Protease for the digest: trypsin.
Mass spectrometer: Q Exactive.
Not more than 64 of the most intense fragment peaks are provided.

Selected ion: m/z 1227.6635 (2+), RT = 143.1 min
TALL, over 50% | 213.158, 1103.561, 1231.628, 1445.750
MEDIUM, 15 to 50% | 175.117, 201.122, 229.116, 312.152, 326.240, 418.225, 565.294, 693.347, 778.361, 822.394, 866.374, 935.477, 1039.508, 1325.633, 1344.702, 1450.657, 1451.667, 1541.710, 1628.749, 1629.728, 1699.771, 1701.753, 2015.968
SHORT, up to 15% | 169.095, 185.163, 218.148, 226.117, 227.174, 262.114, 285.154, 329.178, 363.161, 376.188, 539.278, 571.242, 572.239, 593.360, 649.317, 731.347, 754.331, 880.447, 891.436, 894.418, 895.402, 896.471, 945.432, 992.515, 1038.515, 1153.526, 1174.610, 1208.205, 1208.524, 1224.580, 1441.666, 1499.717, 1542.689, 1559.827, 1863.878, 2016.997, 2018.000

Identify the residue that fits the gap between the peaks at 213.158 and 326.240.
The residue matching the gap of 113.082 is leucine or isoleucine (L/I), residue mass 113.084.

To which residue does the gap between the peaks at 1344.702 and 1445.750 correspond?
Measured gap 101.048 versus residue mass 101.048: a match to threonine (T).

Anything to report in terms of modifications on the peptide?
No.

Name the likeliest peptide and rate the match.
- VLLLGNGDNITLGAPAIEGAFAEAK 99%

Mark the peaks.
y11+: 1103.561
y13+: 1231.628
b2+: 213.158
y15+: 1445.750
b3+: 326.240
y8+: 822.394
y7+: 693.347
y14+: 1344.702
y9+: 935.477
y2-NH3+: 201.122
y5+: 565.294
y4+: 418.225
y21+: 2015.968
a2+: 185.163
b9+: 896.471
y12+: 1174.610
int(LGN): 285.154
int(AP): 169.095
int(GAP): 226.117
y2+: 218.148
y3-H2O+: 329.178
int(LL): 227.174
b6-NH3+: 593.360
int(PAIEGA): 539.278

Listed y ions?
y2, y4, y5, y7, y8, y9, y11, y12, y13, y14, y15 and y21.